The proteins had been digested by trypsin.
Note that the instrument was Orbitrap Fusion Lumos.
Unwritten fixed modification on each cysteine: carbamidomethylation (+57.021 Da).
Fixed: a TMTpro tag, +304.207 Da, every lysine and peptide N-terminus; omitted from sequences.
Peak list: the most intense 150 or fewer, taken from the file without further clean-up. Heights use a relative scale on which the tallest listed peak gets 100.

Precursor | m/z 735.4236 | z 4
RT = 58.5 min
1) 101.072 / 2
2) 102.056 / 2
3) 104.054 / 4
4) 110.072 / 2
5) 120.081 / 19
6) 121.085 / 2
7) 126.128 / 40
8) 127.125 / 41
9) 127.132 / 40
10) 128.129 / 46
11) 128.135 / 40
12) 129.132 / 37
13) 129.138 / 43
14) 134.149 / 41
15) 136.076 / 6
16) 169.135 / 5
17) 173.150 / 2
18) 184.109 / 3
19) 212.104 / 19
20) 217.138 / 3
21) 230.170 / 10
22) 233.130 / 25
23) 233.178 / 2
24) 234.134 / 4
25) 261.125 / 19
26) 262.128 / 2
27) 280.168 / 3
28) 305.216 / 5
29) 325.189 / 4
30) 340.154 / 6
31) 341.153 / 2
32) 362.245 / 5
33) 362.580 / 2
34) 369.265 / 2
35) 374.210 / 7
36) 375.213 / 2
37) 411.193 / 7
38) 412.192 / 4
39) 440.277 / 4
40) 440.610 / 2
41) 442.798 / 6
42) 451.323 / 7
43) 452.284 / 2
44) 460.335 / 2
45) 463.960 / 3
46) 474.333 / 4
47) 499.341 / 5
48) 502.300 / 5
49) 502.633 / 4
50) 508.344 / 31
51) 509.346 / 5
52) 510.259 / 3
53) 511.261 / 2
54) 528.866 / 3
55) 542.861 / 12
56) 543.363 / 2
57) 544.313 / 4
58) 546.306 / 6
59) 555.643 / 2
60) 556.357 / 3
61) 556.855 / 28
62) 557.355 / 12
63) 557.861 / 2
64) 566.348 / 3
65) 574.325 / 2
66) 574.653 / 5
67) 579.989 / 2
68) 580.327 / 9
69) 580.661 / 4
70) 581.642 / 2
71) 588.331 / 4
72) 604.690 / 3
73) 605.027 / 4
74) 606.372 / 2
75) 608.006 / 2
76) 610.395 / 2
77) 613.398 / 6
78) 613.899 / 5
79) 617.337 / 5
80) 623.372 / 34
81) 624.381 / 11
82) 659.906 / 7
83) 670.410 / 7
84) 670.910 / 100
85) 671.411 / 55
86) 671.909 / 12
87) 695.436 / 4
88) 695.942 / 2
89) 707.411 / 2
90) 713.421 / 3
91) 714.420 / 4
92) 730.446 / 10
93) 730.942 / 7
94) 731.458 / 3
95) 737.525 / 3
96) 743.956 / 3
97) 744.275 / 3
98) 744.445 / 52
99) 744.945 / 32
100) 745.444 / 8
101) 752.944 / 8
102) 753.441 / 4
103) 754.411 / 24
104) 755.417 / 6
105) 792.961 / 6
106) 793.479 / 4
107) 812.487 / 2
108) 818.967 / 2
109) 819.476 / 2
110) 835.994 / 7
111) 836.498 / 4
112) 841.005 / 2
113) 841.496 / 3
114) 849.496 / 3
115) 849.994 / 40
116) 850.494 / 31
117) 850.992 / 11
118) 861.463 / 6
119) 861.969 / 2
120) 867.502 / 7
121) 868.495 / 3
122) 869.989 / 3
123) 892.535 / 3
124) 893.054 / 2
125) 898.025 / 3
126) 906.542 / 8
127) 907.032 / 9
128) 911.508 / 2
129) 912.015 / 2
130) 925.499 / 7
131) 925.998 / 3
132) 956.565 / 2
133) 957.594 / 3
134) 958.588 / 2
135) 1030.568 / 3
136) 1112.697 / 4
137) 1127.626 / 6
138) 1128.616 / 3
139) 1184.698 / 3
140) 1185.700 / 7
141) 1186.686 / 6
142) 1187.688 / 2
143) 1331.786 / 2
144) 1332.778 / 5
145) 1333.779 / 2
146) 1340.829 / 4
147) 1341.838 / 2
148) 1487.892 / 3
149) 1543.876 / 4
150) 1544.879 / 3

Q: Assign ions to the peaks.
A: y1 +K 451.32, y2 +G 508.34, y3 +D 623.37, y4 +M 754.41, y5 +L 867.50, y6 +Y 1030.57, y7 +P 1127.63, b1 +F 452.28, b2^2 +K 442.80, b3^2 +L 499.34, b4 +D 1112.70, b4^2 556.86, b5^2 +L 613.40, b6 +D 1340.83, b6^2 670.91, b7 +F 1487.89, b7^2 744.45, b9^2 +PN 849.99, b10^2 +L 906.54, y5-H2O 849.50, b10-NH3^2 898.03, internal PN-CO 184.11, internal PN 212.10, internal PY-CO 233.13, internal PY 261.13, internal PNL 325.19, internal LPY 374.21, immonium M 104.05, immonium F 120.08, immonium Y 136.08, whole tag 305.22, tag reporter 126.13, tag reporter 127.13, tag reporter 127.13, tag reporter 128.13, tag reporter 128.14, tag reporter 129.13, tag reporter 129.14, tag reporter 134.15, immonium F iso1 121.09, internal PY-CO iso1 234.13, internal PY iso1 262.13, internal LPY iso1 375.21, y2 iso1 509.35, b4^2 iso1 557.36, b4^2 iso2 557.86, b5^2 iso1 613.90, b6^2 iso1 671.41, b6^2 iso2 671.91, b7^2 iso1 744.95, b7^2 iso2 745.44, y4 iso1 755.42, b9^2 iso1 850.49, b9^2 iso2 850.99, b6 iso1 1341.84

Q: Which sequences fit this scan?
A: FKLDLDFPNLPYLMDGK (99%)

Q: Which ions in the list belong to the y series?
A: y1, y2, y3, y4, y5, y6 and y7.

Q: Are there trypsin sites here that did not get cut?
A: missed=1; after K2.